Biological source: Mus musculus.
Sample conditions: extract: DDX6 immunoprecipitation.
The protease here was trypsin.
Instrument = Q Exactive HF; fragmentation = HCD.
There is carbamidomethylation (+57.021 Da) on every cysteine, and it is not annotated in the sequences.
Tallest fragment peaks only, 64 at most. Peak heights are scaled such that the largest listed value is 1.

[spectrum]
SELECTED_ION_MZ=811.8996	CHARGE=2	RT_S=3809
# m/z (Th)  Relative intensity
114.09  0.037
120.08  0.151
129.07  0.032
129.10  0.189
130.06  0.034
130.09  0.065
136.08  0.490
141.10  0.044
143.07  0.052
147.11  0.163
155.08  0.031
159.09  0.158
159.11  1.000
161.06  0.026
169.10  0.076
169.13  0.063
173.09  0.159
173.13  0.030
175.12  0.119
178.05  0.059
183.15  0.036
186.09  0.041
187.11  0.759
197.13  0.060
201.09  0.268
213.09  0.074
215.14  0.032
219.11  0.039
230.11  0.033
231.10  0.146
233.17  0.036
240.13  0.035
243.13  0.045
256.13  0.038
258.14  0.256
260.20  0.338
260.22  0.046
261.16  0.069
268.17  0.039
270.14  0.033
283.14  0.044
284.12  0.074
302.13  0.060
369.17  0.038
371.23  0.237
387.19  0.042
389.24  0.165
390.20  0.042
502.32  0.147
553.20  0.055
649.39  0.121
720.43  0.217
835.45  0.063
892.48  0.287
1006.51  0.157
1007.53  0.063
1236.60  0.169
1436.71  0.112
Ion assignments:
- 120.08: imm F
- 129.10: y(1)-H2O+
- 130.09: y(1)-NH3+
- 147.11: y(1)+
- 159.11: a(2)+
- 169.10: b(2)-H2O+
- 173.09: int. AE-CO
- 187.11: b(2)+
- 201.09: int. AE
- 213.09: int. ET-H2O
- 215.14: int. LE-CO
- 219.11: int. AF
- 231.10: int. ET
- 233.17: int. FL-CO
- 240.13: b(3)-H2O+
- 243.13: int. LE
- 258.14: b(3)+
- 260.20: y(2)+
- 261.16: int. FL
- 284.12: int. AET-H2O
- 302.13: int. AET
- 369.17: b(4)-H2O+
- 371.23: y(3)-H2O+
- 387.19: b(4)+
- 389.24: y(3)+
- 390.20: int. FLE
- 502.32: y(4)+
- 649.39: y(5)+
- 720.43: y(6)+
- 835.45: y(7)+
- 892.48: y(8)+
- 1006.51: y(9)+
- 1236.60: y(11)+
Putative peptide: SVAETENGDAFLELK (confident, 99%)
Modified residues: none | Mass error: +0.7 ppm | Explained intensity: 76% | Backbone bonds with an ion: 12 of 14 | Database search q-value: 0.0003 | Protein match: Eukaryotic translation initiation factor 4E transporter (Eif4enif1, Q9EST3) | Residues: 4-18 | Protein's organism: Mus musculus